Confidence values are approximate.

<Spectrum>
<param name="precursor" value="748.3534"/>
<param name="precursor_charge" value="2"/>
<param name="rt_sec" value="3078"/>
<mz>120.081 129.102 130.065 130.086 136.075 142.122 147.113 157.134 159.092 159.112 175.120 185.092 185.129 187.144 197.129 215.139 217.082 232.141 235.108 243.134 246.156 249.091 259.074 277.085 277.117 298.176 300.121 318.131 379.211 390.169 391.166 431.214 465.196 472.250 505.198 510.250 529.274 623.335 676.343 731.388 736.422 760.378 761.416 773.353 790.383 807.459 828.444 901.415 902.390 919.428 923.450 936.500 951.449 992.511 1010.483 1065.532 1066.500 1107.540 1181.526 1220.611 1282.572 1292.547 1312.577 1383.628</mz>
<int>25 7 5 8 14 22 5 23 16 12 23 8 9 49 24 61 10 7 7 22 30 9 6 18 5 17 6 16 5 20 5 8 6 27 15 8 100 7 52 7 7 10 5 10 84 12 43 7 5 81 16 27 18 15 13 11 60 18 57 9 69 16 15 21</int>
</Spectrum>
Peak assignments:
| m/z | ion |
|---|---|
| 129.102 | y1-H2O |
| 130.086 | y1-NH3 |
| 136.075 | immonium Y |
| 147.113 | y1 |
| 249.091 | a2 |
| 259.074 | b2-H2O |
| 277.085 | b2 |
| 390.169 | b3 |
| 505.198 | b4 |
| 731.388 | y7 |
| 828.444 | y8 |
Sequence: M[Oxidation]EIDYPPLSEASK
Confidence: 0.90
Chemical formula: C65H102N14O24S
Theoretical neutral mass: 1494.6912 Da
Precursor mass error: +0.7 ppm
Backbone bonds with an ion: 6 of 12
Source protein: Protein arginine N-methyltransferase (SMACR_02353, A0A8S8ZTB2)
Precursor neutral mass: 1494.692 Da
Residues the ladder does not order: M1-E2, P7-S12

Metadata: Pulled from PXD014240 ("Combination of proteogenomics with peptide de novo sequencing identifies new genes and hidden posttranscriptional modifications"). Organism of origin: Sordaria macrospora. Recorded for this sample: strain: R19027 (wild type); genotype: wild type; genome: PRJNA391581; material: mycelium; time: 7 days; medium: BMM liquid medium; method: trypsin digestion, pH 8. The digestion used trypsin.